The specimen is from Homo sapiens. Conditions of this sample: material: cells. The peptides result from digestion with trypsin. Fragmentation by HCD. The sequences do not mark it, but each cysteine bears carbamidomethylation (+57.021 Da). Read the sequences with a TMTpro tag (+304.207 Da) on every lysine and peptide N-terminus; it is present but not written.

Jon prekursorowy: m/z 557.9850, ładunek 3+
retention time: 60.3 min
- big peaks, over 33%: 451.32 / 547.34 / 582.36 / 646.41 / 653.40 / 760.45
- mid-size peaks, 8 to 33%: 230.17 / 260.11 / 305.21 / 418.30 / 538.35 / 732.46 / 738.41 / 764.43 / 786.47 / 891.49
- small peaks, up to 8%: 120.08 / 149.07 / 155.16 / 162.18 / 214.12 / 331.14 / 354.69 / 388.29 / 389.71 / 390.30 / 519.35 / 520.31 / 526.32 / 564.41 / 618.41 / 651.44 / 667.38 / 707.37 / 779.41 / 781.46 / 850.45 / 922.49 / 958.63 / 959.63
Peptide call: LEVNMQAMK (prob. 0.99)
Calculated monoisotopic mass: 1670.9345 Da
Explained intensity: 77%
Bonds covered: 8 of 8
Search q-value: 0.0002
Protein: Myosin-10 (MYH10, P35580)
Organism: Homo sapiens
Neutral mass: 1670.933 Da
Order not fixed by the main ion series: none
Fragment matches: 451.32 [y1] | 582.36 [y2] | 653.40 [y3] | 781.46 [y4] | 418.30 [b1] | 547.34 [b2] | 646.41 [b3] | 760.45 [b4] | 891.49 [b5] | 764.43 [y4-NH3] | 390.30 [a1] | 519.35 [a2] | 618.41 [a3] | 732.46 [a4] | 214.12 [int VN] | 260.11 [int MQ] | 331.14 [int MQA] | 305.21 [cleaved tag]